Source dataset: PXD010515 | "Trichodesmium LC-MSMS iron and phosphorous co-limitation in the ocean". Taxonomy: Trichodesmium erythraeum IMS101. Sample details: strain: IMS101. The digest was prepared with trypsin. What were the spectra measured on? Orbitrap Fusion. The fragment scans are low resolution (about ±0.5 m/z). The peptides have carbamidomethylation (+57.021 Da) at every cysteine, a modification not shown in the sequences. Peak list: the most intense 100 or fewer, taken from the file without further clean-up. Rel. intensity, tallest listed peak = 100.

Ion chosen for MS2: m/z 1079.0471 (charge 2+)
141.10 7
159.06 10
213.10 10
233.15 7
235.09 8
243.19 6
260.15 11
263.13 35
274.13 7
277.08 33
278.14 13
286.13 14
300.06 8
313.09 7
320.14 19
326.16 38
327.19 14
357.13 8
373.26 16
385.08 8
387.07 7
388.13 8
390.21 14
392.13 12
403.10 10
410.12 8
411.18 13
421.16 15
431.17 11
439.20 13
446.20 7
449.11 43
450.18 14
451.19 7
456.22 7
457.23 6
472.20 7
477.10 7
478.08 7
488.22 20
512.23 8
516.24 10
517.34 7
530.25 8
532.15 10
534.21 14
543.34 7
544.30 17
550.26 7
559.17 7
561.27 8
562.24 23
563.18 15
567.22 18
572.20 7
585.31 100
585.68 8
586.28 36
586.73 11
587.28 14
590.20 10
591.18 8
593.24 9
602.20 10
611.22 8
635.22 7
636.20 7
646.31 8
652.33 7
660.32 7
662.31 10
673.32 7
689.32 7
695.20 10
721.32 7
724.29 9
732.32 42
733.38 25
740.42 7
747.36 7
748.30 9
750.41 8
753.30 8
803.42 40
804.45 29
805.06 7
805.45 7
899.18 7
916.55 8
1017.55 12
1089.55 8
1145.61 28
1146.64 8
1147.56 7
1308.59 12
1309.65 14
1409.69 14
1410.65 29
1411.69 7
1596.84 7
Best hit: GDFEIWTYGATIAFPDLLK (very strong, 99%)
Mods: none | Formula: C104H149N21O29 | Calculated monoisotopic mass: 2156.0830 Da | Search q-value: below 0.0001 | Source protein: Carbohydrate-selective porin OprB (Tery_1234, Q116J0) | Organism: Trichodesmium erythraeum | Observed mass: 2156.080 Da | Stretches of unproven order: G1-F3, G9-A10, L18-K19
Marked peaks:
- 159.06: immonium W
- 243.19: y2-NH3
- 260.15: y2
- 320.14: b3
- 373.26: y3
- 421.16: a4
- 431.17: b4-H2O
- 449.11: b4
- 450.18: b4 isotope
- 488.22: y4
- 534.21: a5
- 562.24: b5
- 567.22: y5-H2O
- 585.31: y5
- 732.32: y6
- 733.38: y6 isotope
- 748.30: b6
- 803.42: y7
- 916.55: y8
- 1017.55: y9
- 1145.61: y11
- 1146.64: y11 isotope
- 1308.59: y12
- 1409.69: y13